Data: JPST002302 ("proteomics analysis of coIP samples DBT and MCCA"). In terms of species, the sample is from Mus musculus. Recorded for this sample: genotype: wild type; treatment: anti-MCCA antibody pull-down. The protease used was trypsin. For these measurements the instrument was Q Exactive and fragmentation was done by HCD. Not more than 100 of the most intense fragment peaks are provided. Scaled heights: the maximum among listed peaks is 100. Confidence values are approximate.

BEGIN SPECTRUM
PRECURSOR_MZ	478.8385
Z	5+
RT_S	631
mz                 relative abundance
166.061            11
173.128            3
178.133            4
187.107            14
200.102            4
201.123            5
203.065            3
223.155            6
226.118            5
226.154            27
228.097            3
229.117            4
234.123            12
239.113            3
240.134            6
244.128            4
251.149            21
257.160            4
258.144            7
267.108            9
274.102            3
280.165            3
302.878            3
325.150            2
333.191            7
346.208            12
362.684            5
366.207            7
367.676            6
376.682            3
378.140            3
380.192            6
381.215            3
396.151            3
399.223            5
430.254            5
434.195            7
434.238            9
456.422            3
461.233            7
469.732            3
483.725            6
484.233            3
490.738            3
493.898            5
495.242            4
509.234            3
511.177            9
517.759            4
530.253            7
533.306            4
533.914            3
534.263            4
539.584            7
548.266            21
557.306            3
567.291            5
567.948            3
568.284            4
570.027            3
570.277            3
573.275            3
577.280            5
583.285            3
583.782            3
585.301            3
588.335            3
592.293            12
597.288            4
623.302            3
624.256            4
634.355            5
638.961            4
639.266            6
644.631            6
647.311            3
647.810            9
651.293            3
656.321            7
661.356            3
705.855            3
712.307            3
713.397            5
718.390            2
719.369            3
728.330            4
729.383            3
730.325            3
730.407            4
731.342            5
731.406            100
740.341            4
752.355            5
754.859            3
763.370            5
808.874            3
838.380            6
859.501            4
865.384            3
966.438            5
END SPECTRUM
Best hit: IHEEDKIDVQGGRDHLSDAQK
Confidence in the match: confident
Competing matches: -
Mods: none; Bond coverage: 13 of 20; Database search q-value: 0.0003; Protein's organism: Mus musculus
Peaks accounted for:
* 223.155 = a2
* 251.149 = b2
* 257.160 = y2-H2O
* 258.144 = y2-NH3
* 274.102 = int. SDA
* 346.208 = y3
* 367.676 = b6-H2O^2
* 376.682 = b6^2
* 378.140 = int. HEE-H2O
* 380.192 = b3
* 396.151 = int. HEE
* 461.233 = y4
* 490.738 = b8^2
* 509.234 = b4
* 511.177 = int. HEED
* 530.253 = y5-H2O
* 548.266 = y5
* 577.280 = b15^3
* 583.285 = y11-H2O^2
* 583.782 = y11-NH3^2
* 592.293 = y11^2
* 624.256 = b5
* 647.311 = y12-H2O^2
* 647.810 = y12-NH3^2
* 656.321 = y12^2
* 661.356 = y6
* 705.855 = y13^2
* 752.355 = b6
* 754.859 = y14-NH3^2
* 763.370 = y14^2